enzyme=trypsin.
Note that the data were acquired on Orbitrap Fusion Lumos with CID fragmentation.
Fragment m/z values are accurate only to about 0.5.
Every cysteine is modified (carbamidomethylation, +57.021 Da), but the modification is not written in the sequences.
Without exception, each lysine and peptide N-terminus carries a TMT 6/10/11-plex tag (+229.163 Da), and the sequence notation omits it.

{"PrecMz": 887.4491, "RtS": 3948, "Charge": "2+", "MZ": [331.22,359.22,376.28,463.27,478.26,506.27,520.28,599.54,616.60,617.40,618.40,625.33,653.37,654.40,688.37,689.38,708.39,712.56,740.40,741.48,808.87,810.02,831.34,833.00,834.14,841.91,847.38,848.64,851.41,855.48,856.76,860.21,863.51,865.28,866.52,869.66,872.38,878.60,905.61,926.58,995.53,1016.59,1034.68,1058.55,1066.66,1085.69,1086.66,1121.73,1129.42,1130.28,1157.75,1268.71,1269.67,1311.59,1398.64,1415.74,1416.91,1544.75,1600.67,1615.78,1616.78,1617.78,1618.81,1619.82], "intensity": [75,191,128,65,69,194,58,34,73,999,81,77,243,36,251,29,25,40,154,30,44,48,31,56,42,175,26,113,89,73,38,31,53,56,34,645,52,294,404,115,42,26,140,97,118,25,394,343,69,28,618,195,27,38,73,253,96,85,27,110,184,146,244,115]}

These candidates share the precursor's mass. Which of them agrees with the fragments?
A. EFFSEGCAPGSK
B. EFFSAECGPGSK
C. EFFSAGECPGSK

A.

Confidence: 99%
Interpreted peaks: y1 376.28, y2 463.27, y3 520.28, y4 617.40, y5 688.37, y6 848.64, y7 905.61, y8 1034.68, y9 1121.73, y10 1268.71, y11 1415.74, y11²⁺ 708.39, b1 359.22, b2 506.27, b3 653.37, b4 740.40, b5 869.66, b6 926.58, b7 1086.66, b8 1157.75, b10 1311.59, b11 1398.64, y4-H2O 599.54, y8-H2O 1016.59, b5-H2O 851.41, a1 331.22, a2 478.26, a3 625.33, a4 712.56, a7 1058.55, p-H2O²⁺ 878.60, y4+i 618.40, b3+i 654.40, y5+i 689.38, b4+i 741.48, y10+i 1269.67, y11+i 1416.91